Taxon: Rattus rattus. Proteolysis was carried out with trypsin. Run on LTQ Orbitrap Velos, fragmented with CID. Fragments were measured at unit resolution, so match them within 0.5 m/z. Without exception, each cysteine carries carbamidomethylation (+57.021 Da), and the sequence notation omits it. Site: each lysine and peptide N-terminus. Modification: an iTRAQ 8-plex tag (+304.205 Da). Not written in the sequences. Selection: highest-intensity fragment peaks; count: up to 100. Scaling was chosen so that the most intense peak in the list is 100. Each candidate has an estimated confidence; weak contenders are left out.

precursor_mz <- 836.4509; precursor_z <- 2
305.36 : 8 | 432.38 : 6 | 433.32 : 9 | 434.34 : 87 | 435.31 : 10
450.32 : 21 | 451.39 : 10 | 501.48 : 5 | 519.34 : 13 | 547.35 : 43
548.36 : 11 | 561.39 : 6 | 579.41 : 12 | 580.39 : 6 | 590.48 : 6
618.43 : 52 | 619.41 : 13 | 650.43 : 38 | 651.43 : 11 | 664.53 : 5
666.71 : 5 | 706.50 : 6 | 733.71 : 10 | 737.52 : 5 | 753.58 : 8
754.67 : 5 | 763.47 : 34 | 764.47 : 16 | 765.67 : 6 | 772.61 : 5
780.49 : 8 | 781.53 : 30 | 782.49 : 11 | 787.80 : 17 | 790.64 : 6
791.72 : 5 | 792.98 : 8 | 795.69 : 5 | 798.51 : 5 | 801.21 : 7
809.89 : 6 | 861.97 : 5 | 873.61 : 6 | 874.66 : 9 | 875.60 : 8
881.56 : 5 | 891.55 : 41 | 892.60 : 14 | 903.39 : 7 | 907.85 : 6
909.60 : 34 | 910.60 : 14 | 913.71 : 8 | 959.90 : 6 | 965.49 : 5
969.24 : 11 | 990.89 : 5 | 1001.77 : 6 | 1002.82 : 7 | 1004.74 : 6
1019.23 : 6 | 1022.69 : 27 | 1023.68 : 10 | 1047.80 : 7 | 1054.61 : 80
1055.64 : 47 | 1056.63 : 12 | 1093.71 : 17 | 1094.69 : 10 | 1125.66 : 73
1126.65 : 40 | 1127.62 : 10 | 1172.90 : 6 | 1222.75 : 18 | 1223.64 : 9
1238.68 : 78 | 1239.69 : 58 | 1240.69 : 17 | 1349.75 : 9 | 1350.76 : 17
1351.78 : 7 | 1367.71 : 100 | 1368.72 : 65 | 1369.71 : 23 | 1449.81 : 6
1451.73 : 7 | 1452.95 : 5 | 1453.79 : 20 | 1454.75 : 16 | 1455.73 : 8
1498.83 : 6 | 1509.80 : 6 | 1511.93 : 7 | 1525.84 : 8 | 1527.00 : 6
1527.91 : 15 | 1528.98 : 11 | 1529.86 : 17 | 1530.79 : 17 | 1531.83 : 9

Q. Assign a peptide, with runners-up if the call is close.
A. ELAYQIAEQFR (99%)

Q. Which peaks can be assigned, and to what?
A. 432.38 [y3-H2O], 433.32 [y3-NH3], 434.34 [b1], 435.31 [b1 13C], 450.32 [y3], 519.34 [a2], 547.35 [b2], 548.36 [b2 13C], 561.39 [y4-H2O], 579.41 [y4], 580.39 [y4 13C], 590.48 [a3], 618.43 [b3], 619.41 [b3 13C], 650.43 [y5], 651.43 [y5 13C], 753.58 [a4], 763.47 [y6], 764.47 [y6 13C], 781.53 [b4], 782.49 [b4 13C], 873.61 [y7-H2O], 881.56 [a5], 891.55 [y7], 909.60 [b5], 910.60 [b5 13C], 1004.74 [b6-H2O], 1022.69 [b6], 1023.68 [b6 13C], 1054.61 [y8], 1055.64 [y8 13C], 1093.71 [b7], 1094.69 [b7 13C], 1125.66 [y9], 1126.65 [y9 13C], 1222.75 [b8], 1223.64 [b8 13C], 1238.68 [y10], 1239.69 [y10 13C], 1350.76 [b9], 1351.78 [b9 13C]

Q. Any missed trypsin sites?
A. No, none.

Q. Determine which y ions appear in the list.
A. y3, y4, y5, y6, y7, y8, y9 and y10.

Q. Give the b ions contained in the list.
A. b1, b2, b3, b4, b5, b6, b7, b8 and b9.

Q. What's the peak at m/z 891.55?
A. What appears at m/z 891.55 is y7, namely the last 7 residues (QIAEQFR), charge 1+.